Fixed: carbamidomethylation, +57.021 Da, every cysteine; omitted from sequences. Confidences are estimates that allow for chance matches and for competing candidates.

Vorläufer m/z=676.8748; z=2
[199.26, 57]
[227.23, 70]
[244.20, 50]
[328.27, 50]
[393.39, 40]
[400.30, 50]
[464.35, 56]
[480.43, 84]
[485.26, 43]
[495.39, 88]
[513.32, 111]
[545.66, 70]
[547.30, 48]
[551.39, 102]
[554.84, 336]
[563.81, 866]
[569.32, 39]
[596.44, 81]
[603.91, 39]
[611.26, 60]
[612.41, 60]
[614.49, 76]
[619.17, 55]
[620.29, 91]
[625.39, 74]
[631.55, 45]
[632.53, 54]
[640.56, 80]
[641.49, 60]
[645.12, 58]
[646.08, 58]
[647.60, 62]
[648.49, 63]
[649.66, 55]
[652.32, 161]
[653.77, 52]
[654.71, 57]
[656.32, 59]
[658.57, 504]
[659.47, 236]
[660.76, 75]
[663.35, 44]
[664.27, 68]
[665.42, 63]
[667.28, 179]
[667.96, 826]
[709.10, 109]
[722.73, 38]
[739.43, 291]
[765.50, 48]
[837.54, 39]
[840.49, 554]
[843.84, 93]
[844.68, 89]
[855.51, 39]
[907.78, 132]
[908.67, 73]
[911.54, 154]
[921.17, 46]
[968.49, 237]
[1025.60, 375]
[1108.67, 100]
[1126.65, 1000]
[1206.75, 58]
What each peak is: 393.39 y3, 480.43 y4, 551.39 y5, 652.32 y6, 739.43 y7, 840.49 y8, 911.54 y9, 968.49 y10, 1025.60 y11, 1126.65 y12, 563.81 y12 2+, 620.29 y13 2+, 227.23 b2, 328.27 b3, 513.32 b6, 614.49 b7, 1206.75 b13, 1108.67 y12-H2O, 554.84 y12-H2O 2+, 495.39 b6-H2O, 596.44 b7-H2O, 855.51 b10-H2O, 199.26 a2, 667.96 parent-H2O 2+
Top hit: LITGGATSTASFVK
ID confidence: 0.99
Next best: n/a
PTMs: none
Precursor mass error: +0.2 ppm
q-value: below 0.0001
Organism: Staphylococcus aureus
Precursor neutral mass: 1351.735 Da
Order not fixed by the main ion series: F12-V13

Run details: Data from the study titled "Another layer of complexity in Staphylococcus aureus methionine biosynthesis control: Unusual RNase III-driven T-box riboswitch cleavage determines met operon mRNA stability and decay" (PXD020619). In terms of species, the sample is from Staphylococcus aureus subsp. aureus str. Newman. Enzyme: trypsin. MS/MS fragmentation: CID. Fragment masses are of low resolution, good to about 0.5 m/z.